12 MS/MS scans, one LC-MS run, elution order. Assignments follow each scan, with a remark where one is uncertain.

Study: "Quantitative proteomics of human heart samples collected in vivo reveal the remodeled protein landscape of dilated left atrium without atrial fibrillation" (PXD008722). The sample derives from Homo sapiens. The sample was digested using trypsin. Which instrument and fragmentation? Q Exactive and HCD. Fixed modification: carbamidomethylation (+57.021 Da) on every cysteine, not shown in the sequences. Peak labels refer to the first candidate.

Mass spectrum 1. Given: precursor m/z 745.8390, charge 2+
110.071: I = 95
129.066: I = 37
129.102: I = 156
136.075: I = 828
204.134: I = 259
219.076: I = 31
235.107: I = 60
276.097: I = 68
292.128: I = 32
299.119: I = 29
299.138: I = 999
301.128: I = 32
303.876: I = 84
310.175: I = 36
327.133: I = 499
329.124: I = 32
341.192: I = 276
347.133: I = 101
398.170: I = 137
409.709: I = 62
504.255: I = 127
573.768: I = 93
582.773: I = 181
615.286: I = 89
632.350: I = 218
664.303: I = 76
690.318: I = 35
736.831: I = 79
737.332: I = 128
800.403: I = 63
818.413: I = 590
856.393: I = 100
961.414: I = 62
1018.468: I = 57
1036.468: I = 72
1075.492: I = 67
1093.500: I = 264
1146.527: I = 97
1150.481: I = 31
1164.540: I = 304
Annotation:
- a2, 299.138
- immonium Y, 136.075
- y7, 818.413
- b2, 327.133
- y10, 1164.540
- y3, 341.192
- y9, 1093.500
- y2, 204.134
- y5, 632.350
- y10²⁺, 582.773
- y1-H2O, 129.102
- b3, 398.170
- precursor-H2O²⁺ isotope, 737.332
- y4, 504.255
- internal-AGW(diox), 347.133
- y10-H2O, 1146.527
- immonium H, 110.071
- y10-H2O²⁺, 573.768
- precursor-H2O²⁺, 736.831
- y11²⁺, 664.303
- internal-GW(diox), 276.097
- y9-H2O, 1075.492
- y7-H2O, 800.403
- y7²⁺, 409.709
- internal-YA, 235.107
- y8-H2O, 1018.468
- internal-AG, 129.066
- internal-YAG, 292.128
- internal-YH, 301.128
- b9, 1150.481
Best candidate: YYAGW(diox)ADKYHGK (strong, 90%)
Molecular formula: C70H91N17O20 | Precursor mass error: +0.5 ppm | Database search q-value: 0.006

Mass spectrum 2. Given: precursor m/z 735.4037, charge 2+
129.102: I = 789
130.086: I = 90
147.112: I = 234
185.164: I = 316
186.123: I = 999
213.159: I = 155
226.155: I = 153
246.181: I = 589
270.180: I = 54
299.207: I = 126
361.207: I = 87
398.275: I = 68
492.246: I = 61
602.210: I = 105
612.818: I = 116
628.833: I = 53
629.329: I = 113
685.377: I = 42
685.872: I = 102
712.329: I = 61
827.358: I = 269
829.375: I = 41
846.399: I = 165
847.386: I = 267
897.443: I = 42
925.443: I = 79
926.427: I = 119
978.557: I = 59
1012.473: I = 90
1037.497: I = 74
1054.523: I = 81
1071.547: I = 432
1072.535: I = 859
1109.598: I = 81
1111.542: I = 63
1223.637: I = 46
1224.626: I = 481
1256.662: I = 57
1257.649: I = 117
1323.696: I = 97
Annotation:
- internal-GK, 186.123
- y9, 1072.535
- y1-H2O, 129.102
- y2, 246.181
- b11, 1224.626
- a2, 185.164
- y7, 847.386
- y1, 147.112
- b2, 213.159
- internal-KP, 226.155
- internal-LGK, 299.207
- y11, 1257.649
- b11²⁺, 612.818
- y11²⁺, 629.329
- internal-PEEMN(deam), 602.210
- y12²⁺, 685.872
- b12, 1323.696
- y1-NH3, 130.086
- y3, 361.207
- b10, 1109.598
- y9-H2O, 1054.523
- b4, 398.275
- internal-PKPEEM, 712.329
- y4, 492.246
- b9, 978.557
- b3, 270.180
- y7-H2O, 829.375
Best candidate: VLGKPKPEEMN(deam)VK (very strong, 99%)
Molecular formula: C65H112N16O20S | Precursor mass error: -2.1 ppm | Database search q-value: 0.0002

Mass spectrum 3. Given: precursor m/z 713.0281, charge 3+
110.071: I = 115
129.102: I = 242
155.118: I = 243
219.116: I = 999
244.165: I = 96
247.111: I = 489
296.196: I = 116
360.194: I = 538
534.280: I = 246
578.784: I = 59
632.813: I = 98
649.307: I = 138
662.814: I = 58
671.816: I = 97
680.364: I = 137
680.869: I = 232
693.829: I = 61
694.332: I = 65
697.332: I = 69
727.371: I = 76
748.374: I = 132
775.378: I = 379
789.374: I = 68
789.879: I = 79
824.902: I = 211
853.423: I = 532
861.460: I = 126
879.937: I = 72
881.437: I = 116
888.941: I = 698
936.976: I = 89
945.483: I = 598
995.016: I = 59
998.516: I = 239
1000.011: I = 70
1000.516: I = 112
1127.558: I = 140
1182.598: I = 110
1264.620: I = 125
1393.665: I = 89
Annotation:
- a2, 219.116
- y16²⁺, 888.941
- y17²⁺, 945.483
- b3, 360.194
- y15²⁺, 853.423
- b2, 247.111
- y13²⁺, 775.378
- y4, 534.280
- y1-H2O, 129.102
- y8, 998.516
- y9, 1127.558
- y5, 649.307
- y6, 748.374
- y7, 861.460
- y10, 1264.620
- b3-CH4SO, 296.196
- immonium H, 110.071
- y10²⁺, 632.813
- y17-NH3²⁺, 936.976
- y11, 1393.665
- y16-H2O²⁺, 879.937
- y11²⁺, 697.332
- y18²⁺, 995.016
Best candidate: M(ox)VLAGVGVEHEHLVDCARK via the M+1 peak (very strong, 99%)
Molecular formula: C90H150N28O28S2 | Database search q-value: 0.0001

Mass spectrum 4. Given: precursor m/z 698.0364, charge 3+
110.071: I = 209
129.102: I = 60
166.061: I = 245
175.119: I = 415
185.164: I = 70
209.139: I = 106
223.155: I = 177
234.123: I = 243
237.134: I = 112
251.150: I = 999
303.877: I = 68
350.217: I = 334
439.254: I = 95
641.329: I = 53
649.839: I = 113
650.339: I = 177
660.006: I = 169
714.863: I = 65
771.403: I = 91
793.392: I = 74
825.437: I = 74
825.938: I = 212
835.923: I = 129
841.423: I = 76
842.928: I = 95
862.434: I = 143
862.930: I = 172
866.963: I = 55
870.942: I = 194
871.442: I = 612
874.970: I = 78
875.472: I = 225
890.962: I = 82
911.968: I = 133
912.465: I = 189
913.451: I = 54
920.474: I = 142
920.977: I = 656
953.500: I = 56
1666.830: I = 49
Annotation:
- b2, 251.150
- y15²⁺ isotope, 920.977
- b15-H2O²⁺, 871.442
- y1, 175.119
- b3, 350.217
- immonium H, 110.071
- y14²⁺, 870.942
- y15-NH3²⁺ isotope, 912.465
- a2, 223.155
- y10²⁺ isotope, 650.339
- y14-NH3²⁺ isotope, 862.930
- y14-NH3²⁺, 862.434
- y15²⁺, 920.474
- y15-NH3²⁺, 911.968
- y10²⁺, 649.839
- internal-HV, 237.134
- internal-HV-CO, 209.139
- y10-NH3²⁺, 641.329
Best candidate: LHVAELEPQISERPCRR via the M+2 peak (strong, 85%) or something else (very weak, 15%)
Molecular formula: C88H148N30O27S | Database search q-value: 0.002

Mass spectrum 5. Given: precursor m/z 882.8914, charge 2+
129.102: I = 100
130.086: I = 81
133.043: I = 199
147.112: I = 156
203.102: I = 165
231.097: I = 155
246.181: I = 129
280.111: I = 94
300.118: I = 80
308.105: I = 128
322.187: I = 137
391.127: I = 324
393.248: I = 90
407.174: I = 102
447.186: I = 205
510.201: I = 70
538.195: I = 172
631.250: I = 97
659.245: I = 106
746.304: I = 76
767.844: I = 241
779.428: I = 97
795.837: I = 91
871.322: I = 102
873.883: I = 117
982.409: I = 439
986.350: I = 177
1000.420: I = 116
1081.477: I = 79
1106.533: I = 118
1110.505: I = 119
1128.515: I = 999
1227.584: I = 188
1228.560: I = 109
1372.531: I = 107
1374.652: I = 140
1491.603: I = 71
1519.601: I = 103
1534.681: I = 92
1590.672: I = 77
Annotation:
- y9, 1128.515
- b3, 391.127
- y12²⁺, 767.844
- immonium C(cam), 133.043
- y10, 1227.584
- b8, 986.350
- b4, 538.195
- a2, 203.102
- y1, 147.112
- b2, 231.097
- y11, 1374.652
- y2, 246.181
- internal-CF, 308.105
- y9-H2O, 1110.505
- precursor-H2O²⁺, 873.883
- b11, 1372.531
- b12, 1519.601
- internal-CFV, 407.174
- b7, 871.322
- y1-H2O, 129.102
- y6, 779.428
- internal-CF-CO, 280.111
- y12, 1534.681
- y3, 393.248
- y1-NH3, 130.086
- a12, 1491.603
- a4, 510.201
Best candidate: TECFVPDDKEEFVK, carrying a sodium ion in place of a proton (+21.982 Da) at an undetermined site (strong, 90%)

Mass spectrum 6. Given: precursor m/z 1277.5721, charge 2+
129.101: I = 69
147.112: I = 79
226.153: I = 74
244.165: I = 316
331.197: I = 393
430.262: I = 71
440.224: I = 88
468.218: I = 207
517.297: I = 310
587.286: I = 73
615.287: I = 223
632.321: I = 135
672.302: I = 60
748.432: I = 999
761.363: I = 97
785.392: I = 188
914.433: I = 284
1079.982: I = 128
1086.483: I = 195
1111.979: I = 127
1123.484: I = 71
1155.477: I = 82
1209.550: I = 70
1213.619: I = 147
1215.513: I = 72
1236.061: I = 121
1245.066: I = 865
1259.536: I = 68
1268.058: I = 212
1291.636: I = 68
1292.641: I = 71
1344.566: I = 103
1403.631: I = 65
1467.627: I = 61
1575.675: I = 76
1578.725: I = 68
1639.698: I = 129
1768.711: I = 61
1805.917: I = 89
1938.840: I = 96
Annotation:
- precursor-CH4SO²⁺, 1245.066
- y3, 331.197
- y2, 244.165
- y5, 517.297
- b8, 914.433
- b5, 615.287
- precursor-H2O²⁺, 1268.058
- b4, 468.218
- b10, 1086.483
- b7, 785.392
- y6, 632.321
- y15, 1639.698
- b20²⁺, 1111.979
- b12, 1344.566
- y7, 761.363
- y18, 1938.840
- a4, 440.224
- b21²⁺, 1155.477
- y1, 147.112
- y2-H2O, 226.153
- b11, 1215.513
- y4, 430.262
- y11, 1209.550
- y1-H2O, 129.101
- y13, 1467.627
- y16, 1768.711
- b6, 672.302
Best candidate: SKDHFGLEGDEESTM(ox)LEDSVSPK via the M+1 peak (very strong, 99%)
Molecular formula: C106H165N27O44S | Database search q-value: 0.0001

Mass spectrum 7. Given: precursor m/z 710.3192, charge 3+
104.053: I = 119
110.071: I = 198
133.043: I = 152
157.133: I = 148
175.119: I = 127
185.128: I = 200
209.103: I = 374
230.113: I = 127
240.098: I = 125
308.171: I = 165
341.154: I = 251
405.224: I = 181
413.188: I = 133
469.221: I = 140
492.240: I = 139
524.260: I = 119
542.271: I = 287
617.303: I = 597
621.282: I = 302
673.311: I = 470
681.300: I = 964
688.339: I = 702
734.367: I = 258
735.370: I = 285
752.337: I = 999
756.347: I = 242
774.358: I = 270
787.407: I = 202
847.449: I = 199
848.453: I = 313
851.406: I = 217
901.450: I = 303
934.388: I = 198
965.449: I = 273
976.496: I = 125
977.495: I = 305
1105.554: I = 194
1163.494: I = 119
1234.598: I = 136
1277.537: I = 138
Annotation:
- y6, 752.337
- y5, 681.300
- y6-CH4SO, 688.339
- y5-CH4SO, 617.303
- b6, 673.311
- b2, 209.103
- y8-CH4SO, 901.450
- b5, 542.271
- y8, 965.449
- b7, 774.358
- y5²⁺, 341.154
- b7-H2O, 756.347
- y7, 851.406
- y7-CH4SO, 787.407
- immonium H, 110.071
- b8, 934.388
- y3-CH4SO, 405.224
- b3, 308.171
- immonium C(cam), 133.043
- y3, 469.221
- b11, 1277.537
- internal-TQ, 230.113
- y1, 175.119
- b5-H2O, 524.260
- b10, 1163.494
- immonium M, 104.053
Best candidate: HAVSFMTCTQNVAPDM(ox)FR via the M+1 peak (very strong, 99%)
Molecular formula: C90H138N26O28S3 | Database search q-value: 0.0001

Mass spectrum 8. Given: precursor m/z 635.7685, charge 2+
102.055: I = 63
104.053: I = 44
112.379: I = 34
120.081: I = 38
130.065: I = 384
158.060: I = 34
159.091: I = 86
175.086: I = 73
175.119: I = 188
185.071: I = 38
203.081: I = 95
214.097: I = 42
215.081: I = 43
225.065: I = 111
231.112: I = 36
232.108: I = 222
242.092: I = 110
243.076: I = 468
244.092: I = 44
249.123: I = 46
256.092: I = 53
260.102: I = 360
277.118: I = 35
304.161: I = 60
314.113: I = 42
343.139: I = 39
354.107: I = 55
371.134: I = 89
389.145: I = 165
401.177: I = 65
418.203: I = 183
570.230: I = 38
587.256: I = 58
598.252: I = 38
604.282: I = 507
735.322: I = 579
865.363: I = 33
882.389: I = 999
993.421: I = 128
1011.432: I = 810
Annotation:
- y6, 882.389
- y7, 1011.432
- y5, 735.322
- y4, 604.282
- b2, 260.102
- a2, 232.108
- y1, 175.119
- y3, 418.203
- b3, 389.145
- y7-H2O, 993.421
- b2-H2O, 242.092
- b3-H2O, 371.134
- immonium W, 159.091
- y3-NH3, 401.177
- immonium E, 102.055
- y2, 304.161
- y4-NH3, 587.256
- internal-EF-CO, 249.123
- immonium M, 104.053
- internal-NE, 244.092
- y8-H2O²⁺, 598.252
- immonium F, 120.081
- internal-EF, 277.118
- y6-NH3, 865.363
Best candidate: GW(ox)EFMWNER (moderate, 75%) or something else (very weak, 25%)

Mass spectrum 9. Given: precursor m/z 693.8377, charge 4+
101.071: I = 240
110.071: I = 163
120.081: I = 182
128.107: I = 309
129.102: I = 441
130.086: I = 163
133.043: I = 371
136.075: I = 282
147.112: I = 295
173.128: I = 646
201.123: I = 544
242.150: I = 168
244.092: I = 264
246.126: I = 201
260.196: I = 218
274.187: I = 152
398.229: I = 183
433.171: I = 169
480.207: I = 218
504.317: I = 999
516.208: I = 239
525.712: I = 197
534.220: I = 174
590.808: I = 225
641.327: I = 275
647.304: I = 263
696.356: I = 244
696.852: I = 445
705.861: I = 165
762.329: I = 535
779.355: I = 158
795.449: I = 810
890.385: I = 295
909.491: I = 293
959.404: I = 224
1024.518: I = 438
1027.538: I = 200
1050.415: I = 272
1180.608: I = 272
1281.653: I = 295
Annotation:
- y4, 504.317
- y7, 795.449
- a2, 173.128
- b2, 201.123
- y13-NH3²⁺, 696.852
- y1-H2O, 129.102
- y9, 1024.518
- immonium C(cam), 133.043
- y1, 147.112
- y12, 1281.653
- y8, 909.491
- immonium Y, 136.075
- y12²⁺, 641.327
- y11, 1180.608
- internal-DQ, 244.092
- internal-PN(deam)GYTL, 647.304
- y13-H2O²⁺, 696.356
- immonium Q, 101.071
- y11²⁺, 590.808
- y2, 260.196
- y7²⁺, 398.229
- immonium F, 120.081
- internal-PN(deam)GYT, 534.220
- internal-PN(deam)GY, 433.171
- internal-IQ, 242.150
- immonium H, 110.071
- y1-NH3, 130.086
Best candidate: VTPN(deam)GYTLDQCIQTGVDNPGHPFIK (weak, 60%) or VTPNGYTLDQCIQ(deam)TGVDNPGHPFIK (very weak, 15%) or VTPNGYTLDQ(deam)CIQTGVDNPGHPFIK (very weak, 5%) or something else (very weak, 20%)
The peaks do not settle the modification site.

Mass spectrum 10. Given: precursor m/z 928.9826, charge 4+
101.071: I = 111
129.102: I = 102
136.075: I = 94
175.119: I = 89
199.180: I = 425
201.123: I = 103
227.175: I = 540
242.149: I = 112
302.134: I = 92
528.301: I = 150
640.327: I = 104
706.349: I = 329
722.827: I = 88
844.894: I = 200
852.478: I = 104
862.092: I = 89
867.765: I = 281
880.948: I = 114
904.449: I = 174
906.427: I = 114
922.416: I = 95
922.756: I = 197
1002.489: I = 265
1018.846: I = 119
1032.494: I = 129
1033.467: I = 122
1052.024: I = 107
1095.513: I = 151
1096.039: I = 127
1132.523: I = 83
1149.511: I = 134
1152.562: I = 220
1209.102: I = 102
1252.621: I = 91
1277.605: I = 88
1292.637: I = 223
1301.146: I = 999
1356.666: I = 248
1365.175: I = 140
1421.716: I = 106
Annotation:
- y24²⁺, 1301.146
- b2, 227.175
- a2, 199.180
- y6, 706.349
- y24³⁺, 867.765
- y18²⁺, 1002.489
- y25-NH3²⁺, 1356.666
- y24-NH3²⁺, 1292.637
- y21²⁺, 1152.562
- b5, 528.301
- y25²⁺, 1365.175
- y10, 1149.511
- y16²⁺, 880.948
- y8, 906.427
- internal-IQ, 242.149
- immonium Q, 101.071
- y19²⁺, 1052.024
- y26²⁺, 1421.716
- b8-H2O, 852.478
- internal-SL, 201.123
- y22²⁺, 1209.102
- internal-VSD, 302.134
- y23²⁺, 1252.621
- y1, 175.119
- y11, 1277.605
Best candidate: LLVSDIQTIQPSLNSVNEGGQKIKNEAEPEFASR via the M+1 peak (strong, 85%) or something else (very weak, 15%)
Molecular formula: C160H263N45O56 | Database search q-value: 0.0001

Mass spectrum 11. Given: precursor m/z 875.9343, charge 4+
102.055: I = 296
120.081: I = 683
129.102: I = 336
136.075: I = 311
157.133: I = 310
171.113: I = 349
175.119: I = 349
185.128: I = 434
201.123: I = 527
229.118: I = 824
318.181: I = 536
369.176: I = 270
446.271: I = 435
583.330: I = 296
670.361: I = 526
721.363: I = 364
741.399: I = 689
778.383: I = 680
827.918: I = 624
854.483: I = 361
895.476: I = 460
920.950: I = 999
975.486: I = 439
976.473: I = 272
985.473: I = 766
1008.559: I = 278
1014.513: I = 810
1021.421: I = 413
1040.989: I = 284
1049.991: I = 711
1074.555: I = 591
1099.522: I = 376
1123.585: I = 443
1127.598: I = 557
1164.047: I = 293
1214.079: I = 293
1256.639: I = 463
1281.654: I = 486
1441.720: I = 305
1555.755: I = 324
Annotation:
- y17²⁺, 920.950
- internal-VE, 229.118
- y9, 1014.513
- y18²⁺, 985.473
- y19²⁺, 1049.991
- y7, 741.399
- immonium F, 120.081
- y14²⁺, 778.383
- y15²⁺, 827.918
- b11, 1074.555
- y10, 1127.598
- b3, 318.181
- internal-SI, 201.123
- y6, 670.361
- y11, 1256.639
- b10, 975.486
- y4, 446.271
- internal-IA, 185.128
- y20²⁺, 1099.522
- y13²⁺, 721.363
- y8, 854.483
- b2, 171.113
- y1, 175.119
- y14, 1555.755
- internal-IA-CO, 157.133
- y13, 1441.720
- immonium E, 102.055
- y5, 583.330
- y21²⁺, 1164.047
- y19-H2O²⁺, 1040.989
- y18-H2O²⁺, 976.473
Best candidate: VAFVSAQNTGVVEVEEGEVNGQELCIASHSIAR via the M+1 peak (very strong, 99%)
Molecular formula: C148H239N43O53S | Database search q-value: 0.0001

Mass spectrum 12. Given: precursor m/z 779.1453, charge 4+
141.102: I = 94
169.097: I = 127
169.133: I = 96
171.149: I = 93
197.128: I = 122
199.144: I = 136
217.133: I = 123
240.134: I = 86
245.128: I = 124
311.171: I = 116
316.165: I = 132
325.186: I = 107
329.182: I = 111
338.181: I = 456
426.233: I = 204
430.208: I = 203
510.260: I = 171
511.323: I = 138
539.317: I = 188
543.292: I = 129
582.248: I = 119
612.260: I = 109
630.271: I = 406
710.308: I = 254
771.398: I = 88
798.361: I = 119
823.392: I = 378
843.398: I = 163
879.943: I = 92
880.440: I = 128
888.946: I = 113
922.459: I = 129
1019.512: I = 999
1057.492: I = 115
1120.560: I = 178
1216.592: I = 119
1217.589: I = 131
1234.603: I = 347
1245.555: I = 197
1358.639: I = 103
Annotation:
- y8, 1019.512
- y2, 338.181
- y6, 823.392
- y10, 1234.603
- y5, 710.308
- b4, 426.233
- internal-PFAN, 430.208
- b5, 539.317
- y9, 1120.560
- y8²⁺, 510.260
- a5, 511.323
- internal-APF, 316.165
- y10-H2O isotope, 1217.589
- internal-PFANI, 543.292
- y7, 922.459
- y15-NH3²⁺, 880.440
- internal-PA, 169.097
- internal-PF, 245.128
- internal-PF-CO, 217.133
- b2-H2O, 197.128
- y10-H2O, 1216.592
- y4, 582.248
- b3-H2O, 311.171
- y15²⁺, 888.946
- b3, 329.182
- internal-NPL, 325.186
- internal-PA-CO, 141.102
- y15-H2O²⁺, 879.943
- internal-PAA, 240.134
Best candidate: ITNPLPAASSTDPAPFANINTPVLQEDYR via the M+1 peak (strong, 90%)
Molecular formula: C138H214N36O46 | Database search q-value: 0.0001